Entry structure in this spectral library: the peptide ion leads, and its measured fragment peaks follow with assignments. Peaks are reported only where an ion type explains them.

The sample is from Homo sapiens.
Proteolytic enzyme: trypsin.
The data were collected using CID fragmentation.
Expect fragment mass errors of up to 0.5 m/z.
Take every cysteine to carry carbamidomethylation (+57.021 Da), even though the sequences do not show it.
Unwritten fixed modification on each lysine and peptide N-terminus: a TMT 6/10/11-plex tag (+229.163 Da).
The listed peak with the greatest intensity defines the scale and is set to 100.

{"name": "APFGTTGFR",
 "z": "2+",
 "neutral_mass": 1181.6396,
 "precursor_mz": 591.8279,
 "msms": [[273.26,16,"a1"],[301.23,39,"b1"],[582.96,40,"precursor-H2O++"],[638.36,8,"y6"],[703.40,7,"b5"],[804.46,8,"b6"],[861.47,14,"b7"],[882.45,100,"y8"],[883.44,40,"y8 isotope"],[980.61,5,"a8"],[1008.60,12,"b8"]]}
Posterior probability: 0.99